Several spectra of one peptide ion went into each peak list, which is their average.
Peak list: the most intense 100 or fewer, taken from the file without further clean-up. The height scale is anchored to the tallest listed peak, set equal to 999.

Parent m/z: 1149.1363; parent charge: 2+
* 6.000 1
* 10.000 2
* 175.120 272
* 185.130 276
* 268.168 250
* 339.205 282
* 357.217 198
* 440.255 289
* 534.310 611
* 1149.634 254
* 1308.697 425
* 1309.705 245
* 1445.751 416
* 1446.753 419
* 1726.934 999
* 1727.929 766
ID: IALTATPALHTVQIFGEPVYR (90%)
Calculated monoisotopic mass: 2296.2580 Da
Bonds covered: 6 of 20
Species: Escherichia coli
Residues whose order the peaks leave open: I1-A2, L3-T6, P7-L9, T11-E17, P18-Y20
Labelled peaks:
175.120: y1
534.310: y4
1308.697: y11
1445.751: y12
1726.934: y15
185.130: b2
357.217: int. ALTA
1309.705: y11 isotope
1446.753: y12 isotope
1727.929: y15 isotope

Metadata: The sample was sourced from Escherichia coli. Fragmentation method: HCD.